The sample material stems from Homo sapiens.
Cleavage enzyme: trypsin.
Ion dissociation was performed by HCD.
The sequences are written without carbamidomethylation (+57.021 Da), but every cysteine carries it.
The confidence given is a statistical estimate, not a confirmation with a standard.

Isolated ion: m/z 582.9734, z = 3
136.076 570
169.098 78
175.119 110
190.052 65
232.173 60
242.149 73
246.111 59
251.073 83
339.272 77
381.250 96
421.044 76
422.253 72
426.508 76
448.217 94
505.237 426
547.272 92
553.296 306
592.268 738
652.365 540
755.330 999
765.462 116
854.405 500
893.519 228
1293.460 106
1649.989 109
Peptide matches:
#1 PAVIGDVLQVYSGSEGR [confident, 99%]
Modifications: none
Formula: C76H123N21O26
Cleavages seen: 11 of 16
Protein: ATP-dependent RNA helicase DDX50 (DDX50, Q9BQ39)
Residues: 375-391
Taxon: Homo sapiens
Peaks accounted for:
- 136.08: imm(Y)
- 169.10: b2
- 175.12: y1
- 242.15: internal LQ
- 381.25: b4
- 448.22: y4
- 505.24: y5
- 553.30: b6
- 592.27: y6
- 652.37: b7
- 755.33: y7
- 765.46: b8
- 854.41: y8
- 893.52: b9